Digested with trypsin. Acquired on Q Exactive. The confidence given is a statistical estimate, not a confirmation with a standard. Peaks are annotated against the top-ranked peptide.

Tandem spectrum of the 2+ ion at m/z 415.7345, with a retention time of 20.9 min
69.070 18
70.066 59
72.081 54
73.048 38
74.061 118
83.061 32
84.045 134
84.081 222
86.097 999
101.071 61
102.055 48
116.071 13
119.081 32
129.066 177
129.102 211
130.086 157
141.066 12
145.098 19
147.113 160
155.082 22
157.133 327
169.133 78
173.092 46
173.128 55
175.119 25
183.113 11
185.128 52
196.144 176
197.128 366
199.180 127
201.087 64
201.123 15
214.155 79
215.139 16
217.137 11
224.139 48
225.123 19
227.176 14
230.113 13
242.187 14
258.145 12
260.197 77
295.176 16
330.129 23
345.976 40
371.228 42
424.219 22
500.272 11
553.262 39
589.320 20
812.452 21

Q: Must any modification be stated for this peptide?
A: Modifications to report: none.

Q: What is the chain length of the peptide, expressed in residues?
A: Peptide length = 7 residues.

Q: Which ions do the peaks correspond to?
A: imm. E-H2O at 84.05, imm. K-NH3 at 84.08, imm. L/I at 86.10, a1 at 101.07, imm. E at 102.06, y1-H2O at 129.10, y1-NH3 at 130.09, y1 at 147.11, a2 at 214.16, b2-H2O at 224.14, b2-NH3 at 225.12, y2-H2O at 242.19, y2 at 260.20, b3-H2O at 295.18, AEE internal at 330.13, y3-H2O at 371.23, b4-H2O at 424.22, y4-H2O at 500.27, b5-H2O at 553.26, y5 at 589.32

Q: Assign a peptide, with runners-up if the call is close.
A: {"QIAEELK": "highly likely"}

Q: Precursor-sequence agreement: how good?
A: The error is -0.1 ppm relative to the theoretical m/z of 415.7345.